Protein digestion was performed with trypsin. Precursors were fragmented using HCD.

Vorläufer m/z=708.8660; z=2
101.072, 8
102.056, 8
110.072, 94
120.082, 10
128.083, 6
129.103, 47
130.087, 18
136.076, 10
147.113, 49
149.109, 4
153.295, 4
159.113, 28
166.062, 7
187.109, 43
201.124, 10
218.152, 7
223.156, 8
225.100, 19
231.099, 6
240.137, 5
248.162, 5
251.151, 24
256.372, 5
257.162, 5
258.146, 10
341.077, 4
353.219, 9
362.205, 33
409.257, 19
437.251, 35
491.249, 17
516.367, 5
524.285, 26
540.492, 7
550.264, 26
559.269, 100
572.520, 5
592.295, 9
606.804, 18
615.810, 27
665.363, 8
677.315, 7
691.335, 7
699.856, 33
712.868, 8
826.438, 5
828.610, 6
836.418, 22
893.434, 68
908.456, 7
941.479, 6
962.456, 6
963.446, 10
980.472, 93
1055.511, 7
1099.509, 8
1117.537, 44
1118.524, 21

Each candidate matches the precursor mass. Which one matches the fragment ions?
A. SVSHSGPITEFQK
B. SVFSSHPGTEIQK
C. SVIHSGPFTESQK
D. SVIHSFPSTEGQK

(C)

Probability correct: 99%
Explained peaks:
mz,ion
147.113,y(1)
362.205,y(3)
491.249,y(4)
592.295,y(5)
836.418,y(7)
893.434,y(8)
980.472,y(9)
1117.537,y(10)
559.269,y(10)(2+)
615.810,y(11)(2+)
187.109,b(2)
437.251,b(4)
524.285,b(5)
1055.511,b(10)
129.103,y(1)-H2O
130.087,y(1)-NH3
257.162,y(2)-H2O
258.146,y(2)-NH3
962.456,y(9)-H2O
963.446,y(9)-NH3
1099.509,y(10)-H2O
550.264,y(10)-H2O(2+)
606.804,y(11)-H2O(2+)
908.456,b(9)-H2O
159.113,a(2)
409.257,a(4)
699.856,p-H2O(2+)
223.156,internal-IH-CO
225.100,internal-HS
231.099,internal-TE
251.151,internal-IH
101.072,immonium Q
102.056,immonium E
110.072,immonium H
120.082,immonium F